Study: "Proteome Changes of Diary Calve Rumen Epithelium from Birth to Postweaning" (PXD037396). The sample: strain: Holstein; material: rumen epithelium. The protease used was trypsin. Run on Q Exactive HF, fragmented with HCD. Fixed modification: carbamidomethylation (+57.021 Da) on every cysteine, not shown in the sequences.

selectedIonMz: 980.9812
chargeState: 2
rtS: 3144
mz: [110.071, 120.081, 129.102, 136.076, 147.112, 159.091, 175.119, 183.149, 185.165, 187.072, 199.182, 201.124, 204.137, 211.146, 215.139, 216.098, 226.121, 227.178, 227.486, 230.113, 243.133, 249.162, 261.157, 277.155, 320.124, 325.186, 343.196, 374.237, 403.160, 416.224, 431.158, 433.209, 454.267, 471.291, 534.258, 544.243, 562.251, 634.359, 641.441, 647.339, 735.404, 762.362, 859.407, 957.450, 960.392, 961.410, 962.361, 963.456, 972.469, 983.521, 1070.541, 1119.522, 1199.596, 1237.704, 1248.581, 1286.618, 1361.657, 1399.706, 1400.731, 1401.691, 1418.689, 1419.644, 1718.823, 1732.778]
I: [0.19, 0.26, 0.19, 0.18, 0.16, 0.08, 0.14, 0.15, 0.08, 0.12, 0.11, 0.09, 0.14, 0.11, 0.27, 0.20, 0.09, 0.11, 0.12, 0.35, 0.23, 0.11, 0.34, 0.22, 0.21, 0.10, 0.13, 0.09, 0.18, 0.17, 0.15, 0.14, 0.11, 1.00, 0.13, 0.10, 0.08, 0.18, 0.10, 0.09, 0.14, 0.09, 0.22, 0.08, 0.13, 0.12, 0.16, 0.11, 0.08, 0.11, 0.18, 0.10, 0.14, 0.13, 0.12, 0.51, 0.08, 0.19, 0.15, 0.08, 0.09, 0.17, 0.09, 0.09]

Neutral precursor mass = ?
Neutral mass: 1959.948 Da; formula: (m/z − 1.00728) × 2.

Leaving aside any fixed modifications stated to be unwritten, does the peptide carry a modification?
Yes: deamidation on N3.

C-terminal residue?
Lysine (K)

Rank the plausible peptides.
IEN[Deamidated]GFLSESTFTYPLNK
Chance of being right: 0.95
Other contenders: none

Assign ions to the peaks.
- y4, 471.291
- y11, 1286.618
- y2, 261.157
- a2, 215.139
- imm F, 120.081
- b2, 243.133
- internal N[Deamidated]GF, 320.124
- y12, 1399.706
- y1-H2O, 129.102
- y5, 634.359
- y9, 1070.541
- imm Y, 136.076
- y1, 147.112
- y6, 735.404
- internal N[Deamidated]GFL, 433.209
- y10, 1199.596
- a5, 534.258
- b9-NH3, 961.410
- y8, 983.521
- y4-NH3, 454.267
- b5-H2O, 544.243
- internal PLN, 325.186
- internal LS, 201.124
- y3, 374.237
- y15, 1718.823
- b7, 762.362
- b5, 562.251
- precursor-NH3++, 972.469

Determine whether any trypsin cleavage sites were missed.
Count: 0.

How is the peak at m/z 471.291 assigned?
The annotation at m/z 471.291 is y4, which stands for the last 4 residues (PLNK), charge 1+.

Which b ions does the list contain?
b2, b5 and b7.

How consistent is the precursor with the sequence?
The computed m/z is 980.9806; the error is therefore +0.6 ppm.